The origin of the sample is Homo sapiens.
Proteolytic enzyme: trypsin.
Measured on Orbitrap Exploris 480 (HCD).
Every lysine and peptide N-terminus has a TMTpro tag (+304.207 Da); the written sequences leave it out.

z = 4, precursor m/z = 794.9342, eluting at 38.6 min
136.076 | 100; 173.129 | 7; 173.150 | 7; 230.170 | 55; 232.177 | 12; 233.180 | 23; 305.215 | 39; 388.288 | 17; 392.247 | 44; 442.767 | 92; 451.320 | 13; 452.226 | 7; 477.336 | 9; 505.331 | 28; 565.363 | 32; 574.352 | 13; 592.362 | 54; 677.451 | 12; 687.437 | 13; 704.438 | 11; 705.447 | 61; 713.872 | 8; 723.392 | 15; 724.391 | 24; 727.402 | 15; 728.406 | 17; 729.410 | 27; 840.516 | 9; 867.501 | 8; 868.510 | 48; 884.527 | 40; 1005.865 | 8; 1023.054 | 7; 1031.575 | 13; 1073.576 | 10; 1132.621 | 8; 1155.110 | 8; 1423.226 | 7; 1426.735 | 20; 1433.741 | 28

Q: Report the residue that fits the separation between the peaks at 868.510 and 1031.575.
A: The gap comes to 163.065. The residue that fits is tyrosine (Y), residue mass 163.063.

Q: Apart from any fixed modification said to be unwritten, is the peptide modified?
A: Nope.

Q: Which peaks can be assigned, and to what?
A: 451.320 is y1; 565.363 is y3; 884.527 is y5; 442.767 is y5(2+); 1426.735 is y10; 713.872 is y10(2+); 1023.054 is y13(2+); 1073.576 is y14(2+); 1155.110 is y15(2+); 392.247 is b1; 505.331 is b2; 592.362 is b3; 705.447 is b4; 868.510 is b5; 1031.575 is b6; 1132.621 is b7; 704.438 is y4-NH3; 867.501 is y5-NH3; 574.352 is b3-H2O; 687.437 is b4-H2O; 477.336 is a2; 677.451 is a4; 840.516 is a5; 136.076 is imm(Y); 305.215 is intact tag

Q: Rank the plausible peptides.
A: SISLYYTGEKGQNQDYRGGK
Confidence: confident, 99%

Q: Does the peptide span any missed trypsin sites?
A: The count is 2, after K10 and R17.

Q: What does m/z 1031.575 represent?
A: m/z 1031.575 is labelled b6, which refers to the first 6 residues (SISLYY), charge 1+.

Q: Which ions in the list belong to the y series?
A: y1, y3, y5, y10, y13, y14 and y15.

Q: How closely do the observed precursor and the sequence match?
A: The mass error is -0.2 ppm, as the calculated m/z is 794.9344.